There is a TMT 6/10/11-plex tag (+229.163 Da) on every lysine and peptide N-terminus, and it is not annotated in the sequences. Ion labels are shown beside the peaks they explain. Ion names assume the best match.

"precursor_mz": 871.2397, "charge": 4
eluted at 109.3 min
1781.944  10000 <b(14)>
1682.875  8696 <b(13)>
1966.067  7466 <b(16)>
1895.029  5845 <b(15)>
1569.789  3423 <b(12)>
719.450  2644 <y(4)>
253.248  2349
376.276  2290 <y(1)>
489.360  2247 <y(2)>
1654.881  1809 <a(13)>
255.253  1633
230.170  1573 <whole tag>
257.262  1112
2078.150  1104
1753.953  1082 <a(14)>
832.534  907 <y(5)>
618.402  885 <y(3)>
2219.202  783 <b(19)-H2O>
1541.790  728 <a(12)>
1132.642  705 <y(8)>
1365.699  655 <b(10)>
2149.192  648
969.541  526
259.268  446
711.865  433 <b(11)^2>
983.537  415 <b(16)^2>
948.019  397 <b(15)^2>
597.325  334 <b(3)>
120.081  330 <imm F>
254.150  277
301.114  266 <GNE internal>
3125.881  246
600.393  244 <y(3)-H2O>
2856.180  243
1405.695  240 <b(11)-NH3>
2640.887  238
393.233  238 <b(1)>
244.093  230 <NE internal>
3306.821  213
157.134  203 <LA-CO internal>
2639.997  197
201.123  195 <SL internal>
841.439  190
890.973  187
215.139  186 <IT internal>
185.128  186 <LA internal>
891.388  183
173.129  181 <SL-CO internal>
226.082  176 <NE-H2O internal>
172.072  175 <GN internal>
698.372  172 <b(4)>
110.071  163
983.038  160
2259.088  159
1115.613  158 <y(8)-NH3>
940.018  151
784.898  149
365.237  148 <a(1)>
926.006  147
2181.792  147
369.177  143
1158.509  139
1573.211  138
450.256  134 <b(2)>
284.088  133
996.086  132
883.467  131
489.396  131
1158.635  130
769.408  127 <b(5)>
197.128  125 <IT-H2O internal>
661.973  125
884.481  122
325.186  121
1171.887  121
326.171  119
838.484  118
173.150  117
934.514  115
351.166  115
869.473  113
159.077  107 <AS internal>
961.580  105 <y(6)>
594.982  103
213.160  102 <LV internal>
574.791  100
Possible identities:
- YGFTAVDRPEGFLVLAIASLGNEITELK, probability 99%
Chemical formula: C155[13C]8H259N35[15N]2O46 | Calculated mass: 3480.9274 Da | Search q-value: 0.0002 | From protein: Poly [ADP-ribose] polymerase (KIW84_074439, A0A9D4VTX5) | Species: Pisum sativum | Observed mass: 3480.930 Da

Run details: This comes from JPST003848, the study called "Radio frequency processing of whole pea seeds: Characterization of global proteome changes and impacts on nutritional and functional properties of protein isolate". The sample is from Lathyrus oleraceus subsp. oleraceus. Digestion was done with trypsin. The peptides were measured on Q Exactive.